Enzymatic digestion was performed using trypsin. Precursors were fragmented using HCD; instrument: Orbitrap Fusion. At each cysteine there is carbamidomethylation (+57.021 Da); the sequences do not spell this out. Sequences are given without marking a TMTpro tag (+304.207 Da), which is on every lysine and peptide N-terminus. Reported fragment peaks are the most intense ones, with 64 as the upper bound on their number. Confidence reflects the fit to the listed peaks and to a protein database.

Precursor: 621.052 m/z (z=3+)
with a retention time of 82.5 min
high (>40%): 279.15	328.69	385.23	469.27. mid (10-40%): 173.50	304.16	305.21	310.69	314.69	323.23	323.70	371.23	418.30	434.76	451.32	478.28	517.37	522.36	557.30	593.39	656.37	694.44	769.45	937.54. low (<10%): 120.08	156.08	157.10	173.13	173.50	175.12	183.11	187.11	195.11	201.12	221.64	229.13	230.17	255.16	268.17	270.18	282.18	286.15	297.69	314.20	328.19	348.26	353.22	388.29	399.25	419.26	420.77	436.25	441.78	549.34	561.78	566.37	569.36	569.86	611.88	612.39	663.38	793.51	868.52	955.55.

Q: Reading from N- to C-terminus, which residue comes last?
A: K (lysine).

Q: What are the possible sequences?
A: HDVIVSIVTAAK
Estimated confidence: very high

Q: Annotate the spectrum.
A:
int(SI-CO)	173.13
int(SI-H2O)	183.11
int(VS)	187.11
int(SI)	201.12
b1^2+	221.64
b2^2+	279.15
whole tag	305.21
int(DVI)	328.19
b3^2+	328.69
b4^2+	385.23
b5^2+	434.76
y1	451.32
b6-H2O^2+	469.27
b6^2+	478.28
y2	522.36
b2	557.30
y3	593.39
b3	656.37
y4	694.44
b4	769.45
y5	793.51
b5	868.52
b6-H2O	937.54
b6	955.55

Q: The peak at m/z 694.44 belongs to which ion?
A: m/z 694.44: y4, the last 4 residues (TAAK), charge 1+.